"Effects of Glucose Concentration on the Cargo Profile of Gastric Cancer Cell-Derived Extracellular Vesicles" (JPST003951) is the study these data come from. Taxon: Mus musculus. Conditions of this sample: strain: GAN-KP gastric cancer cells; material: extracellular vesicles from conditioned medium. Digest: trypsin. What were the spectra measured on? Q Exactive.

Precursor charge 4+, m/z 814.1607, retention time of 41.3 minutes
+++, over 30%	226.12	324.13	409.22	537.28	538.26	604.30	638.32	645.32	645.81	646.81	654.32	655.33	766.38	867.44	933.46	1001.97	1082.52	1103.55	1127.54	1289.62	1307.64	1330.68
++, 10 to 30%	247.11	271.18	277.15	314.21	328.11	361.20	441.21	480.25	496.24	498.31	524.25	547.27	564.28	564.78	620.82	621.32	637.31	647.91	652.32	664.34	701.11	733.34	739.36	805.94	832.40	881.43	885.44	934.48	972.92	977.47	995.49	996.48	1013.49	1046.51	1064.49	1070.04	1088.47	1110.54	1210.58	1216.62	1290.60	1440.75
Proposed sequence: LSEVRDGQQNISLLYTEPGASQTQTGASFR (high)
Calculated monoisotopic mass: 3252.6011 Da
Bonds covered: 16 of 29
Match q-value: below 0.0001
Species: Mus musculus
Precursor neutral mass: 3252.614 Da
Stretches of unproven order: L1-Q8, L14-E17, G19-A20, S28-R30
Interpreted peaks: {"409.22": "y_3", "480.25": "y_4", "537.28": "y_5", "638.32": "y_6", "766.38": "y_7", "867.44": "y_8", "995.49": "y_9", "1082.52": "y_10", "1210.58": "y_12", "1307.64": "y_13", "654.32": "y_13^2+", "885.44": "b_8", "1013.49": "b_9", "1127.54": "b_10", "564.28": "b_10^2+", "620.82": "b_11^2+", "664.34": "b_12^2+", "1440.75": "b_13", "977.47": "y_9-H2O", "1289.62": "y_13-H2O", "1290.60": "y_13-NH3", "645.32": "y_13-H2O^2+", "645.81": "y_13-NH3^2+", "739.36": "b_7-H2O", "996.48": "b_9-NH3", "1110.54": "b_10-NH3", "655.33": "b_12-H2O^2+", "226.12": "internal PGA", "277.15": "internal LY", "314.21": "internal ISL", "564.78": "b_10^2+ isotope"}